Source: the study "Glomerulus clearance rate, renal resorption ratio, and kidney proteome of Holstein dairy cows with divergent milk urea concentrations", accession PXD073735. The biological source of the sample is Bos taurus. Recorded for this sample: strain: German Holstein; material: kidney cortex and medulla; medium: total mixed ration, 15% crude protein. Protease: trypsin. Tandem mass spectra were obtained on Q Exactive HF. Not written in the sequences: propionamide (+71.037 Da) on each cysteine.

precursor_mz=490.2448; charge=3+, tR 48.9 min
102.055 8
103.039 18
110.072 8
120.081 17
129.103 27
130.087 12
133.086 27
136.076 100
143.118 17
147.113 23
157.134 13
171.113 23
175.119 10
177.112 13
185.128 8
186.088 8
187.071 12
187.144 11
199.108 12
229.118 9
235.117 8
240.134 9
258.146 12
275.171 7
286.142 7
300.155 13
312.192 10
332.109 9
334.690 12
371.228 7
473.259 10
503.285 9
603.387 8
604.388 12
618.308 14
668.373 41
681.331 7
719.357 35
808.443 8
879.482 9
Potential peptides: {"LGEVSTYTDDLQK": "secure"}
Modified residues: none | Molecular formula: C63H101N15O25 | Precursor error: +2.2 ppm | Matched intensity: 55% | Cleavages seen: 7 of 12 | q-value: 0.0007 | Protein match: Apolipoprotein A-IV (APOA4, Q32PJ2) | Protein positions: 66-78 | Protein's organism: Bos taurus | Measured neutral mass: 1467.713 Da | Residues the ladder does not order: L1-G2, V4-Y7, D10-L11
Annotation: 147.113 = y(1)+, 275.171 = y(2)+, 503.285 = y(4)+, 618.308 = y(5)+, 719.357 = y(6)+, 171.113 = b(2)+, 300.155 = b(3)+, 129.103 = y(1)-H2O+, 130.087 = y(1)-NH3+, 258.146 = y(2)-NH3+, 371.228 = y(3)-NH3+, 143.118 = a(2)+, 187.071 = GE internal, 229.118 = EV internal, 286.142 = GEV internal, 332.109 = TDD internal, 102.055 = imm E, 136.076 = imm Y